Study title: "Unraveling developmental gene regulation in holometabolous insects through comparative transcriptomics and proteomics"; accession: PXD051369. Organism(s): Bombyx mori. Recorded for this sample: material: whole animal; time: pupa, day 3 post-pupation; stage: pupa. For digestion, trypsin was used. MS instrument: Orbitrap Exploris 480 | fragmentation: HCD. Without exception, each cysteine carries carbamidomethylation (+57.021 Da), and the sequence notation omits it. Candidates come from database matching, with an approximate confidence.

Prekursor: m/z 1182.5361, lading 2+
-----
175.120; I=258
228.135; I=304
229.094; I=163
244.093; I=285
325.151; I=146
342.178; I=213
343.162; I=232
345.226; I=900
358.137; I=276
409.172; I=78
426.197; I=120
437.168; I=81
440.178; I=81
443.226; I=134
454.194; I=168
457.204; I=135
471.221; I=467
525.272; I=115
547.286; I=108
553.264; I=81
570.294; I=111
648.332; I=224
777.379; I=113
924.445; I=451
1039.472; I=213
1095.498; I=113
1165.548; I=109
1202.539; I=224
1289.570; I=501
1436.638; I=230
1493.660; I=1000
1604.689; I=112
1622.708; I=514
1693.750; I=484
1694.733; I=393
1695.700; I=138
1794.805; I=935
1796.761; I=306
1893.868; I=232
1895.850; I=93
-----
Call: LNNEVTAEGFSYDFETSN(+0.98)GIR (0.98)
PTMs: deamidation on N18 | Molecular formula: C102H150N26O39 | Calculated monoisotopic mass: 2363.0553 Da | Mass error: +1.0 ppm | Share of listed intensity explained: 76% | Backbone bonds with an ion: 17 of 20 | Neutral mass: 2363.058 Da
Labelled peaks: 175.120 -> y1; 345.226 -> y3; 547.286 -> y5; 648.332 -> y6; 777.379 -> y7; 924.445 -> y8; 1039.472 -> y9; 1202.539 -> y10; 1289.570 -> y11; 1436.638 -> y12; 1493.660 -> y13; 1622.708 -> y14; 1693.750 -> y15; 1893.868 -> y17; 228.135 -> b2; 342.178 -> b3; 471.221 -> b4; 570.294 -> b5; 443.226 -> y4-17; 1604.689 -> y14-18; 325.151 -> b3-17; 454.194 -> b4-17; 553.264 -> b5-17; 229.094 -> int. NN; 244.093 -> int. NE; 343.162 -> int. NEV; 358.137 -> int. NNE; 457.204 -> int. NNEV